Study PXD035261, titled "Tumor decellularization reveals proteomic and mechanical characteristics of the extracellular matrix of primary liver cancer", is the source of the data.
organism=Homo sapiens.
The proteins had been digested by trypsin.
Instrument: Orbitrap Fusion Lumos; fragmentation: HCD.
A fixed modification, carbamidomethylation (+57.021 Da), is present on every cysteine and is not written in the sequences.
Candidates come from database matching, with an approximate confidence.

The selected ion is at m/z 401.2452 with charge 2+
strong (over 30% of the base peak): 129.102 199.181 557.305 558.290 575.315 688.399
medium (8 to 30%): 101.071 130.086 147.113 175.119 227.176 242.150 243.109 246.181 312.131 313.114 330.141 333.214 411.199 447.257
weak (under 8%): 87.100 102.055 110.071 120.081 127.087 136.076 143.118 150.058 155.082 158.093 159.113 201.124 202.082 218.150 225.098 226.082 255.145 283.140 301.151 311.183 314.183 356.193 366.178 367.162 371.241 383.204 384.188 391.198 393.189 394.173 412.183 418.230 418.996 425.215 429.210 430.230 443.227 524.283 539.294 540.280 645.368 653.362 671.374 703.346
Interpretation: LLQNSVK [high, 99%]
Chemical formula: C35H64N10O11; Precursor error: +0.3 ppm; Explained intensity: 76%; Cleavages seen: 6 of 6; Source protein: Heterogeneous nuclear ribonucleoprotein K (HNRNPK, P61978); Residues: 450-456; Order taken from the database: none
Peak labels: 101.071 immonium Q, 129.102 y1-H2O, 130.086 y1-NH3, 147.113 y1, 199.181 a2, 202.082 int(NS), 227.176 b2, 242.150 int(LQ), 243.109 int(QN), 246.181 y2, 283.140 int(NSV-H2O), 301.151 int(NSV), 312.131 int(QNS-H2O), 330.141 int(QNS), 333.214 y3, 356.193 int(LQN), 429.210 int(QNSV), 430.230 y4-NH3, 443.227 int(LQNS), 447.257 y4, 557.305 y5-H2O, 558.290 y5-NH3, 575.315 y5, 671.374 y6-NH3, 688.399 y6